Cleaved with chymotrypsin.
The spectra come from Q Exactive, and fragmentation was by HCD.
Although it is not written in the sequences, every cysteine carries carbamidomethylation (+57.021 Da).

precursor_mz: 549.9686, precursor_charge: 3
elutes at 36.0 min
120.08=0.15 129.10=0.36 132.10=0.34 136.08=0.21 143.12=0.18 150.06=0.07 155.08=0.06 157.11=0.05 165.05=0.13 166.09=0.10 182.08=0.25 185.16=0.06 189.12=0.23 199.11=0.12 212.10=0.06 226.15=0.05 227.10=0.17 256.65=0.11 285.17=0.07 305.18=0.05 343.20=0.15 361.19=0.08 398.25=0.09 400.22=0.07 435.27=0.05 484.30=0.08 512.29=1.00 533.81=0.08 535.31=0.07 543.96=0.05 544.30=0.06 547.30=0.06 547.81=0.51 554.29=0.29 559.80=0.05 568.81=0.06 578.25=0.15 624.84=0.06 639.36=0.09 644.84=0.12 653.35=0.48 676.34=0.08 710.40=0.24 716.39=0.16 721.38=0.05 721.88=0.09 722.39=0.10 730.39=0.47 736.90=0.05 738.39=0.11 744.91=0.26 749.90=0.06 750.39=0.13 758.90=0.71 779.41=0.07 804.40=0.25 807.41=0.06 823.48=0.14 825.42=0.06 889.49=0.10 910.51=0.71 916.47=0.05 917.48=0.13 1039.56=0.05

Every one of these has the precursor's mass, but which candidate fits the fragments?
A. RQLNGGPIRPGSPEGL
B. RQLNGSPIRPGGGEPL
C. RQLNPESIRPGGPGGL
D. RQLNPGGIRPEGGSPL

C, i.e. RQLNPESIRPGGPGGL. Count the b and y ions that match: 9 for A, 7 for B, 22 for C and 9 for D.

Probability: 99%
Explained peaks:
132.10 y1
189.12 y2
343.20 y4
400.22 y5
554.29 y7
710.40 y8
823.48 y9
910.51 y10
1039.56 y11
568.81 y12^2
285.17 b2
398.25 b3
512.29 b4
256.65 b4^2
305.18 b5^2
738.39 b6
825.42 b7
547.81 b9^2
624.84 b11^2
653.35 b12^2
730.39 b14^2
758.90 b15^2
559.80 y12-H2O^2
361.19 b6-NH3^2
807.41 b7-H2O
644.84 b12-NH3^2
721.38 b14-H2O^2
721.88 b14-NH3^2
749.90 b15-H2O^2
750.39 b15-NH3^2
484.30 a4
543.96 p-H2O^3
155.08 int(PG)
199.11 int(PE-CO)
212.10 int(NP)
227.10 int(PE)
544.30 p-H2O^3 iso1
722.39 b14-NH3^2 iso1